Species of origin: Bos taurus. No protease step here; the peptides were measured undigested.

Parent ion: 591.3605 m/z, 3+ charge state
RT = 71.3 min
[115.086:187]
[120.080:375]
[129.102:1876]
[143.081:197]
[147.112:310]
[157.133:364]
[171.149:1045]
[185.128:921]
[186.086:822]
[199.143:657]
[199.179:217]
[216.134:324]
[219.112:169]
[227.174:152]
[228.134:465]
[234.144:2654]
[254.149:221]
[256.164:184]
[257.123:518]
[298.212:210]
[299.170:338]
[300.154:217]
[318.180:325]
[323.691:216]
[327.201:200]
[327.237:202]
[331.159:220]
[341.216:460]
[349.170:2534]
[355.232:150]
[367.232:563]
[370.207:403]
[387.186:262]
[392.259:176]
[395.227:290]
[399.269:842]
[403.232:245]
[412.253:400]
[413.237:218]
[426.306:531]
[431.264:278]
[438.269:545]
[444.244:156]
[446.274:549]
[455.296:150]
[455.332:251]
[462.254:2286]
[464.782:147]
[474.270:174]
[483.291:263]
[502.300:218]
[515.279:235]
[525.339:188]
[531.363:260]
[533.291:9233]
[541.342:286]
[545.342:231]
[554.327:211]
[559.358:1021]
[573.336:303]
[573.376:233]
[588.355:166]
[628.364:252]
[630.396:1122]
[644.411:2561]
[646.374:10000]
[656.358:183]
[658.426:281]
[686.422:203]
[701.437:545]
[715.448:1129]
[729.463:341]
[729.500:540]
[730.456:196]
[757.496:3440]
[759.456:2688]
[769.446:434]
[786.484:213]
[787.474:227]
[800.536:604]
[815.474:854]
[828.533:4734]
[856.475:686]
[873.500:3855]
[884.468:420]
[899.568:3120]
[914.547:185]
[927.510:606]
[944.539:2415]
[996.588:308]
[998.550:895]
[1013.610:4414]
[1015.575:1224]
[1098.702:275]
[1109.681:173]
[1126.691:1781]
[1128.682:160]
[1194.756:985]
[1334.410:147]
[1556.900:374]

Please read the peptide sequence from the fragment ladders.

The precursor appears at m/z 591.3605 with charge 3+; its neutral mass is 1771.060 Da.

The y ions, taken from the C-terminus, build up from water plus a proton (19.018):
y1 147.112: +128.094 = K
y2 234.144: +87.032 = S
y3 349.170: +115.026 = D
y4 462.254: +113.084 = L/I
y5 533.291: +71.037 = A
y6 646.374: +113.083 = L/I
y7 759.456: +113.082 = L/I
y8 873.500: +114.044 = N
y9 944.539: +71.039 = A
y10 1015.575: +71.036 = A
Delta mass, final y ion to intact peptide (MH+): 756.49 = a gap, left open

Reading from the N-terminal end, the b series starts at a proton (1.007):
b2 199.143: +198.136 = maybe V + V
b3 327.237: +128.094 = K
b4 426.306: +99.069 = V
b5 573.376: +147.070 = F
b6 644.411: +71.035 = A
b7 757.496: +113.085 = L/I
b8 828.533: +71.037 = A
b9 899.568: +71.035 = A
b10 1013.610: +114.042 = N
b11 1126.691: +113.081 = L/I

The steps fix <198.136>KVFALAANLLALDSK, where a mass stands for residues that they leave open. Any L could be I.

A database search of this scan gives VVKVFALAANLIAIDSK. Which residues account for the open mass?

VV accounts for the 198.136 gap (calc. 198.137).
Whole peptide: calculated 1771.061 Da, measured 1771.060.

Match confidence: high
Fragment assignments:
115.086  int(AA-CO)
120.080  Imm-F
129.102  y1-H2O
143.081  int(AA)
147.112  y1
157.133  int(AL-CO)
171.149  a2
185.128  int(AL)
186.086  int(AN)
199.143  b2
199.179  int(LI-CO)
216.134  y2-H2O
219.112  int(FA)
227.174  int(LI)
228.134  int(NL)
234.144  y2
256.164  int(ALA)
257.123  int(AAN)
298.212  int(LIA)
299.170  int(ANL)
300.154  int(AID)
318.180  int(VFA)
323.691  y6++
327.201  int(ALAA)
327.237  b3
331.159  y3-H2O
341.216  int(NLI)
349.170  y3
370.207  int(LAAN)
387.186  int(AIDS)
403.232  int(FALA)
412.253  int(ANLI)
413.237  int(IAID)
426.306  b4
431.264  int(VFAL)
444.244  y4-H2O
446.274  int(KVFA)
462.254  y4
515.279  y5-H2O
533.291  y5
573.376  b5
628.364  y6-H2O
644.411  b6
646.374  y6
729.500  a7
757.496  b7
759.456  y7
800.536  a8
828.533  b8
856.475  y8-NH3
873.500  y8
899.568  b9
927.510  y9-NH3
944.539  y9
996.588  b10-NH3
998.550  y10-NH3
1013.610  b10
1015.575  y10
1098.702  a11
1126.691  b11
1556.900  y15-NH3